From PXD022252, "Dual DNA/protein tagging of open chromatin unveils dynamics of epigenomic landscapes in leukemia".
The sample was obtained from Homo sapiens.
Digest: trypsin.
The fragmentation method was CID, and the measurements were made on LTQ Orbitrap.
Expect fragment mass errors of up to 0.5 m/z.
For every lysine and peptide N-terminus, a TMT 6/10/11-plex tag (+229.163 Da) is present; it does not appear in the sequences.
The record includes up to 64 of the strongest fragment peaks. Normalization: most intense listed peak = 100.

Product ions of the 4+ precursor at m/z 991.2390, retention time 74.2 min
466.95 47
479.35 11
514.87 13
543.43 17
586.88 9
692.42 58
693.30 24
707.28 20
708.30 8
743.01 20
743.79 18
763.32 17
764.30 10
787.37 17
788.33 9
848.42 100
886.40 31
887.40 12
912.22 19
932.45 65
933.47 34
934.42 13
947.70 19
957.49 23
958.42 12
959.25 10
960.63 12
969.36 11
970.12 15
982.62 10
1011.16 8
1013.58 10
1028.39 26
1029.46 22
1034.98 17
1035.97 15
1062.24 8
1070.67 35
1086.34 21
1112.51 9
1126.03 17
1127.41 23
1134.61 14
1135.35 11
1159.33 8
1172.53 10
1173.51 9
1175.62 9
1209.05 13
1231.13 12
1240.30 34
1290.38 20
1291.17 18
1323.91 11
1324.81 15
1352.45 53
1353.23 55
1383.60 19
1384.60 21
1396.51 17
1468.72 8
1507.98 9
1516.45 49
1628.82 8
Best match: GSYSYVAAGSSGN(+0.98)DYDLMAQPITPGPSIPGAPQPIPR
Probability correct: 0.70
Precursor neutral mass: 3960.927 Da
Explained peaks:
848.42 → y17++
932.45 → y9+
692.42 → y14++
1352.45 → y26++
466.95 → y9++
1070.67 → b19++
933.47 → y9+ iso1
886.40 → b6+
1028.39 → b8+
957.49 → b7+
743.01 → y15++
707.28 → y6+
912.22 → y18++
1383.60 → y14+
947.70 → y19++
1034.98 → b18++
787.37 → b5+
1134.61 → b20++
1209.05 → y23++
887.40 → b6+ iso1
958.42 → b7+ iso1
1323.91 → y25++
1172.53 → b10+
788.33 → b5+ iso1
1173.51 → b10+ iso1
708.30 → y6+ iso1